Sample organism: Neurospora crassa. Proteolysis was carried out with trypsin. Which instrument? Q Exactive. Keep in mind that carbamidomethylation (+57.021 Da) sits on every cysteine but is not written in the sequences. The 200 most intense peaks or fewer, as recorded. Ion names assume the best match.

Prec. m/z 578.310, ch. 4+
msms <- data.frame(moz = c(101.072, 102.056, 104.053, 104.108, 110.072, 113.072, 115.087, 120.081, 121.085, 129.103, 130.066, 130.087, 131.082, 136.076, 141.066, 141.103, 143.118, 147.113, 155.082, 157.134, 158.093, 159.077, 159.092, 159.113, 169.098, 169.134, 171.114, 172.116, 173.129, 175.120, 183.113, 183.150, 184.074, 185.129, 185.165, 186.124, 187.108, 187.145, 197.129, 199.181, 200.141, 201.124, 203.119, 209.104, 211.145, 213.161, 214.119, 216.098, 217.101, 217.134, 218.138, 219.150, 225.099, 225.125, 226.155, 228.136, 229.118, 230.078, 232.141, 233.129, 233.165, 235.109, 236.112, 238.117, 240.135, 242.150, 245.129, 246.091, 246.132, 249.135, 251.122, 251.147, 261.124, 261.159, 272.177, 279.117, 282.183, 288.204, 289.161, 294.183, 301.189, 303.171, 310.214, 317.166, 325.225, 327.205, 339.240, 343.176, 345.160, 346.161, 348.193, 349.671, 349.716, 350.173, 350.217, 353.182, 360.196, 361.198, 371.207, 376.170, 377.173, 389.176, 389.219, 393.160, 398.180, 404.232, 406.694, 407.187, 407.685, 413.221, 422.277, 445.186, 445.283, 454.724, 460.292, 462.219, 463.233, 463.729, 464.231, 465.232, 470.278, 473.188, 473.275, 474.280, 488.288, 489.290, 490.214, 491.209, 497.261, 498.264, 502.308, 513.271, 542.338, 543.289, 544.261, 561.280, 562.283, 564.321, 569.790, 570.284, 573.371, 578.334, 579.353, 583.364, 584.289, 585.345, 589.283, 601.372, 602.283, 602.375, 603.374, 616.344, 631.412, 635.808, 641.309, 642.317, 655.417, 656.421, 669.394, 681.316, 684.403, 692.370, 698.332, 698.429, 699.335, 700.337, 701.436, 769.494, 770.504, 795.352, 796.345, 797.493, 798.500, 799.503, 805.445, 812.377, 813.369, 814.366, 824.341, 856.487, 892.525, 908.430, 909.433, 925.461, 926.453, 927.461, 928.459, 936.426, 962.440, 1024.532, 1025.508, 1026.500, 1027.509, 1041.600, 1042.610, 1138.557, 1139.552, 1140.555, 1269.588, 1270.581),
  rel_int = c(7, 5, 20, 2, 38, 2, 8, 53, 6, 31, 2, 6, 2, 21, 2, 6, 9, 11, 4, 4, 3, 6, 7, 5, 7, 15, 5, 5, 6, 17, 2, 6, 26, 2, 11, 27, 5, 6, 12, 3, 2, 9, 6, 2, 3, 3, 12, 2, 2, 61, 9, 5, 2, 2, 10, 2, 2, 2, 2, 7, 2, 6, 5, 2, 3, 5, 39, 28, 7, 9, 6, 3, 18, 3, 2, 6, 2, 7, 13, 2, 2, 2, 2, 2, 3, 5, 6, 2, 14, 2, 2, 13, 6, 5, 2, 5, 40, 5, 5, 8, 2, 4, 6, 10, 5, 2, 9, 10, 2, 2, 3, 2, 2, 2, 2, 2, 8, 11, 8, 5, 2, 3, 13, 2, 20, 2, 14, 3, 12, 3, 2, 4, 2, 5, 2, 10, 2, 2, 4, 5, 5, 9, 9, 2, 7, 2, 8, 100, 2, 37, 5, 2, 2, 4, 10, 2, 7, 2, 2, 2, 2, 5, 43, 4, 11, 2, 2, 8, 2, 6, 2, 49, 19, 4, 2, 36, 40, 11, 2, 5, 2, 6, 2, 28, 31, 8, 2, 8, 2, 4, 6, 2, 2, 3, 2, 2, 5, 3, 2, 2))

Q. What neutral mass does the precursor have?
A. With 1.00728 as the proton mass, (m/z − 1.00728) × 4 = 2309.211 Da.

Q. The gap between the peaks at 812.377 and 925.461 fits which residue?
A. Observed difference: 113.084. Matching residue: leucine or isoleucine (L/I). Residue mass: 113.084.

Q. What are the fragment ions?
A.
mz,ion
175.120,y1
232.141,y2
289.161,y3
360.196,y4
497.261,y5
249.135,y5++
584.289,y6
641.309,y7
698.332,y8
349.671,y8++
812.377,y9
406.694,y9++
925.461,y10
463.233,y10++
1024.532,y11
1138.557,y12
569.790,y12++
226.155,b2
389.219,b3
488.288,b4
601.372,b5
301.189,b5++
698.429,b6
349.716,b6++
797.493,b7
1041.600,b9
158.093,y1-NH3
343.176,y4-NH3
681.316,y8-NH3
795.352,y9-NH3
398.180,y9-NH3++
908.430,y10-NH3
454.724,y10-NH3++
561.280,y12-NH3++
371.207,b3-H2O
470.278,b4-H2O
583.364,b5-H2O
460.292,a4
769.494,a7
169.134,internal-PV-CO
183.150,internal-LP-CO
185.165,internal-VL-CO
186.124,internal-NV-CO
197.129,internal-PV
200.141,internal-LN-CO
209.104,internal-HA
211.145,internal-LP
213.161,internal-VL
214.119,internal-NV
217.134,internal-PF-CO
225.099,internal-SH
228.136,internal-LN
233.129,internal-PY-CO
245.129,internal-PF
246.091,internal-MN
251.122,internal-FM-CO
261.124,internal-PY
279.117,internal-FM
294.183,internal-PVP
310.214,internal-VLP
327.205,internal-NVL
345.160,internal-MNV
376.170,internal-PFM
393.160,internal-FMN
473.275,internal-PYVL
490.214,internal-PFMN
589.283,internal-PFMNV
669.394,internal-PYVLPV
104.053,imm(M)
110.072,imm(H)
120.081,imm(F)
136.076,imm(Y)
121.085,imm(F) isotope
218.138,internal-PF-CO isotope
246.132,internal-PF isotope
346.161,internal-MNV isotope
350.173,y8++ isotope
350.217,b6++ isotope
361.198,y4 isotope
377.173,internal-PFM isotope
474.280,internal-PYVL isotope
489.290,b4 isotope
498.264,y5 isotope
602.375,b5 isotope
603.374,b5 2nd isotope
642.317,y7 isotope
699.335,y8 isotope
700.337,y8 2nd isotope
770.504,a7 isotope
798.500,b7 isotope
799.503,b7 2nd isotope
909.433,y10-NH3 isotope
1042.610,b9 isotope

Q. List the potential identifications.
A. KPYVLPVPFMNVLNGGSHAGGR
Assignment confidence: 99%
Also possible: -

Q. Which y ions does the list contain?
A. y1, y2, y3, y4, y5, y6, y7, y8, y9, y10, y11 and y12.

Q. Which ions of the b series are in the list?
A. b2, b3, b4, b5, b6, b7 and b9.